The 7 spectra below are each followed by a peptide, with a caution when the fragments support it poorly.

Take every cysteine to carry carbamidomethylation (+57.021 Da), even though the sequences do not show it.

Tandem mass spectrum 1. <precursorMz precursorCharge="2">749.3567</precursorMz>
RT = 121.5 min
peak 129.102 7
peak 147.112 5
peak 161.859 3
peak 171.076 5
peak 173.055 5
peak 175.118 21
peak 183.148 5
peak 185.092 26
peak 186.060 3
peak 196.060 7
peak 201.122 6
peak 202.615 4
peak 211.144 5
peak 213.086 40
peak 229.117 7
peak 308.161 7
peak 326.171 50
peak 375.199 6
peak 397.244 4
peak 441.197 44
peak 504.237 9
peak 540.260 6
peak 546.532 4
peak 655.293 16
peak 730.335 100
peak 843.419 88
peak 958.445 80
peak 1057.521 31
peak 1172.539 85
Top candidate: DPIDVDLPEEAER (near certain)
Modified residues: none | Chemical formula: C63H100N16O26 | Theoretical neutral mass: 1496.6995 Da | Order taken from the database: D1-P2, P8-E9, A11-E12
Annotation: 175.12 y1 | 183.15 internal PI-CO | 185.09 a2 | 201.12 internal ID-CO | 211.14 internal PI | 213.09 b2 | 229.12 internal ID | 308.16 b3-H2O | 326.17 b3 | 375.20 y3 | 441.20 b4 | 504.24 y4 | 540.26 b5 | 655.29 b6 | 730.34 y6 | 843.42 y7 | 958.45 y8 | 1057.52 y9 | 1172.54 y10

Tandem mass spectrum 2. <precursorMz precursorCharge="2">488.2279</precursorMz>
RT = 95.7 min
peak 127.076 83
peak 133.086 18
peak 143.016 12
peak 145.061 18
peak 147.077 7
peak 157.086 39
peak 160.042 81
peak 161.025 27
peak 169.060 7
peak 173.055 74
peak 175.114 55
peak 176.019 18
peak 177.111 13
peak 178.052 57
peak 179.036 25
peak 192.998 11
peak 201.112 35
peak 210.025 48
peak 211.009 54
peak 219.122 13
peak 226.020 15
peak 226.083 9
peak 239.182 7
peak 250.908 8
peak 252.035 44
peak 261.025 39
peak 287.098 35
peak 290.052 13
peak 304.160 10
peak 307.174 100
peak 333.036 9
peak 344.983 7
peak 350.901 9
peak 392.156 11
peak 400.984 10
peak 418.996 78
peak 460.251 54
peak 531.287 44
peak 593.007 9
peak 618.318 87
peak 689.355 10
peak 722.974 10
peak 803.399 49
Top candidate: GDQGEKGER (very likely)
Modified residues: none | Chemical formula: C37H62N14O17 | Theoretical neutral mass: 974.4417 Da | Order taken from the database: G1-D2, Q3-G4, E5-G7, E8-R9
Annotation: 145.06 a2 | 173.06 b2 | 304.16 y2 | 618.32 y5 | 803.40 y7

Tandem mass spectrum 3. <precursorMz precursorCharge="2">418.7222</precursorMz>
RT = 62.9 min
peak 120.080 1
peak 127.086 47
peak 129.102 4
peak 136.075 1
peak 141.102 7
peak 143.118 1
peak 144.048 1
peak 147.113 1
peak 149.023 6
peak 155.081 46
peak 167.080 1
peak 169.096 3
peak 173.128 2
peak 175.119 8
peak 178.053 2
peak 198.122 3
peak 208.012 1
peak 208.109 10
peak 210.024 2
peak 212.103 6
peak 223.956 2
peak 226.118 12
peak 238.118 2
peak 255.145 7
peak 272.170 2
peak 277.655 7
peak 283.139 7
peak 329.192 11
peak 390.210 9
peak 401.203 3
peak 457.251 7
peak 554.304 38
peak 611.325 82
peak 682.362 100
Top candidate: GPAGPQGPR (near certain)
Modified residues: none | Chemical formula: C35H57N13O11 | Theoretical neutral mass: 835.4300 Da | Order taken from the database: none
Annotation: 127.09 a2 | 141.10 internal PA-CO | 155.08 b2 | 169.10 internal PA | 175.12 y1 | 198.12 a3 | 208.11 b3-H2O | 226.12 b3 | 255.15 y2-NH3 | 272.17 y2 | 277.66 y5 2+ | 283.14 b4 | 329.19 y3 | 390.21 y8 2+ | 457.25 y4 | 554.30 y5 | 611.33 y6 | 682.36 y7

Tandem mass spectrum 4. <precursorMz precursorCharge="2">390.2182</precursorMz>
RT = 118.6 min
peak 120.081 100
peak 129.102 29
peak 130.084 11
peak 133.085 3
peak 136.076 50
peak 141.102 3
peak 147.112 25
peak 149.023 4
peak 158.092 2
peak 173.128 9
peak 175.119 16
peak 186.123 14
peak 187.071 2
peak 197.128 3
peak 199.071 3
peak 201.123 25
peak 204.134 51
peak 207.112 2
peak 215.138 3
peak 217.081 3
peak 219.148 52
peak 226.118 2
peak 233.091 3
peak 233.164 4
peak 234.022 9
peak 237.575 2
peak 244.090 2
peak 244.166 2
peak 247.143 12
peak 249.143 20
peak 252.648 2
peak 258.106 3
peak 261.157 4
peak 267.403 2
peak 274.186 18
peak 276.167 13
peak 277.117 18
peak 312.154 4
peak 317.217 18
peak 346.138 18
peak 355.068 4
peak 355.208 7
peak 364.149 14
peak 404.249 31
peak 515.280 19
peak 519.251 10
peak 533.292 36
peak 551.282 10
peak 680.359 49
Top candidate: VFESIGK (near certain)
Modified residues: none | Chemical formula: C36H58N8O11 | Theoretical neutral mass: 778.4225 Da | Order taken from the database: none
Annotation: 120.08 F immonium | 129.10 y1-H2O | 130.08 y1-NH3 | 147.11 y1 | 173.13 internal SI-CO | 186.12 y2-H2O | 199.07 internal ES-H2O | 201.12 internal SI | 204.13 y2 | 217.08 internal ES | 219.15 a2 | 247.14 b2 | 277.12 internal FE | 317.22 y3 | 346.14 internal FES-H2O | 364.15 internal FES | 404.25 y4 | 515.28 y5-H2O | 533.29 y5 | 680.36 y6

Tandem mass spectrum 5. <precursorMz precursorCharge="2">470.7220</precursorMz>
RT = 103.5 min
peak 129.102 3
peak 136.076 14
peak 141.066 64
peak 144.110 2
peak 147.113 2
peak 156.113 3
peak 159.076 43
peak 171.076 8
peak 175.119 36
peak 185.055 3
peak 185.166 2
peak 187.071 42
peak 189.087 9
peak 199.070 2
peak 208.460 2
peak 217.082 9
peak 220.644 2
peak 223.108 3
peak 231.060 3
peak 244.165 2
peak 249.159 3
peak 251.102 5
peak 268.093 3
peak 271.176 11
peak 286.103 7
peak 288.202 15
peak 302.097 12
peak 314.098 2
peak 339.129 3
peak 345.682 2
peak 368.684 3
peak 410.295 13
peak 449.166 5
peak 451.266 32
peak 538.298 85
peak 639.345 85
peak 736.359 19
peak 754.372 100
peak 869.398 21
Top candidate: DADLYTSR (toss-up)
Annotation: 136.08 Y immonium | 159.08 a2 | 171.08 internal TS-H2O | 175.12 y1 | 187.07 b2 | 189.09 internal TS | 302.10 b3 | 368.68 y6-H2O 2+ | 639.35 y5 | 736.36 y6-H2O | 754.37 y6

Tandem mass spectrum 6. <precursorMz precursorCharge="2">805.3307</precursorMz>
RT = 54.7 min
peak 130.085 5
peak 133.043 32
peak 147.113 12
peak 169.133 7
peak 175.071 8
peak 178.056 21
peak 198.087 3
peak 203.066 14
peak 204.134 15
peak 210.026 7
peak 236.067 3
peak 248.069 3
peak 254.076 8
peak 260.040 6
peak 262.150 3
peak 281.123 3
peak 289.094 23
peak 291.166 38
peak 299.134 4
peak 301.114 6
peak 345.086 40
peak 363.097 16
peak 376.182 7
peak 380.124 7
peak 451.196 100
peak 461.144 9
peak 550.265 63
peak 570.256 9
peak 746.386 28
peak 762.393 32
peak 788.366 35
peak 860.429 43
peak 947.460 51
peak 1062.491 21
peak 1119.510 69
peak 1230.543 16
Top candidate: DSCQGDSGGPVVCSGK (near certain)
Modified residues: only the fixed ones | Chemical formula: C61H100N20O27S2 | Theoretical neutral mass: 1608.6508 Da | Order taken from the database: D1-S2, P10-V11
Annotation: 130.09 y1-NH3 | 133.04 C(cam) immonium | 147.11 y1 | 175.07 a2 | 203.07 b2 | 204.13 y2 | 248.07 internal SC | 289.09 internal CQ | 291.17 y3 | 299.13 internal SGGP | 301.11 internal QGD | 345.09 b3-H2O | 363.10 b3 | 451.20 y4 | 461.14 internal CQGD | 550.27 y5 | 746.39 y7 | 860.43 y9 | 947.46 y10 | 1062.49 y11 | 1119.51 y12 | 1230.54 y13-NH3

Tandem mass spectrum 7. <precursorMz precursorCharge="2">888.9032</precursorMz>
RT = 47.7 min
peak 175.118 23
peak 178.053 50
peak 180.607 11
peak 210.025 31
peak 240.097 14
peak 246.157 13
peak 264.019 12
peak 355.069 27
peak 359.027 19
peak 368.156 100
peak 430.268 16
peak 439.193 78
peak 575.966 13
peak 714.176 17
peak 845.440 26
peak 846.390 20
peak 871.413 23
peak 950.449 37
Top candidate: [Gln->pyro-Glu]-QQQAATSESSQSEASVR (very likely)
Modified residues: cyclisation to pyroglutamate on the N-terminus | Chemical formula: C69H113N23O32 | Theoretical neutral mass: 1775.7922 Da | Order taken from the database: Q1-Q2, A5-E8, S9-V16
Annotation: 175.12 y1 | 240.10 b2 | 368.16 b3 | 439.19 b4 | 846.39 y8-NH3 | 950.45 y9

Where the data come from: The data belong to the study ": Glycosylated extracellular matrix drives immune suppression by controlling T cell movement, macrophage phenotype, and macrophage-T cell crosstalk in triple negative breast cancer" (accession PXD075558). The sample originates from Homo sapiens. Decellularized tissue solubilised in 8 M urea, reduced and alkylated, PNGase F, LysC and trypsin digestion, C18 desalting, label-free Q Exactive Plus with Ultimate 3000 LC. Peptides were generated by digestion with trypsin.